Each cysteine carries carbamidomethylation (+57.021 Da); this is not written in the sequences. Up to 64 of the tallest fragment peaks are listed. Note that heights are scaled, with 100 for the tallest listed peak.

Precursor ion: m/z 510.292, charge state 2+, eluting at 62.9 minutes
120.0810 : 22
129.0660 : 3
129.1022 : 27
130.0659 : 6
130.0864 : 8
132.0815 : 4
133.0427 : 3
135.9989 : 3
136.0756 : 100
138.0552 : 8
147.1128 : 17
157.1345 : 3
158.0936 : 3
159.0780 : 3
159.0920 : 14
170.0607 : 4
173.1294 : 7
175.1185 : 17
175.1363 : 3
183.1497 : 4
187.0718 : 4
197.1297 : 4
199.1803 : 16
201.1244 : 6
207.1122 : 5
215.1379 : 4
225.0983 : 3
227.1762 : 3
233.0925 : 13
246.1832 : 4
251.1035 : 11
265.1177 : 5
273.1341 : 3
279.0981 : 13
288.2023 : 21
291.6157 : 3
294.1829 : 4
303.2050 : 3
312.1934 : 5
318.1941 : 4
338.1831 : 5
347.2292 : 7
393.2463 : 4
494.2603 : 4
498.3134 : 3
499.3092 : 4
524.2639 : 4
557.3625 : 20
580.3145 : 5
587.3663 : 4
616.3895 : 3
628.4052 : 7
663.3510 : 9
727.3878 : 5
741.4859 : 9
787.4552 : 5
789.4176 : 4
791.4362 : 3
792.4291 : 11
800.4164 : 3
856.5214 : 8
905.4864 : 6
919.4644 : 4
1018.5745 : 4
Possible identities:
- YDLAPLTVK (prob. 99%)
Modified residues: none
Formula: C48H78N10O14
Calculated mass: 1018.5699 Da
Share of listed intensity explained: 45%
Precursor neutral mass: 1018.569 Da
Stretches of unproven order: P5-L6
Assignments:
120.0810 : 22 "?"
129.0660 : 3 "?"
129.1022 : 27 "y1-H2O"
130.0659 : 6 "?"
130.0864 : 8 "y1-NH3"
132.0815 : 4 "?"
133.0427 : 3 "?"
135.9989 : 3 "?"
136.0756 : 100 "immonium Y"
138.0552 : 8 "?"
147.1128 : 17 "y1"
157.1345 : 3 "?"
158.0936 : 3 "?"
159.0780 : 3 "?"
159.0920 : 14 "?"
170.0607 : 4 "?"
173.1294 : 7 "?"
175.1185 : 17 "?"
175.1363 : 3 "?"
183.1497 : 4 "?"
187.0718 : 4 "?"
197.1297 : 4 "?"
199.1803 : 16 "?"
201.1244 : 6 "?"
207.1122 : 5 "?"
215.1379 : 4 "?"
225.0983 : 3 "?"
227.1762 : 3 "?"
233.0925 : 13 "?"
246.1832 : 4 "y2"
251.1035 : 11 "a2"
265.1177 : 5 "?"
273.1341 : 3 "?"
279.0981 : 13 "b2"
288.2023 : 21 "?"
291.6157 : 3 "?"
294.1829 : 4 "internal-PLT-H2O"
303.2050 : 3 "?"
312.1934 : 5 "internal-PLT"
318.1941 : 4 "?"
338.1831 : 5 "?"
347.2292 : 7 "y3"
393.2463 : 4 "?"
494.2603 : 4 "?"
498.3134 : 3 "?"
499.3092 : 4 "?"
524.2639 : 4 "?"
557.3625 : 20 "y5"
580.3145 : 5 "?"
587.3663 : 4 "?"
616.3895 : 3 "?"
628.4052 : 7 "y6"
663.3510 : 9 "?"
727.3878 : 5 "?"
741.4859 : 9 "y7"
787.4552 : 5 "?"
789.4176 : 4 "?"
791.4362 : 3 "?"
792.4291 : 11 "?"
800.4164 : 3 "?"
856.5214 : 8 "y8"
905.4864 : 6 "?"
919.4644 : 4 "?"
1018.5745 : 4 "?"

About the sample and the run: Digestion: trypsin. Instrument for these spectra: Q Exactive HF.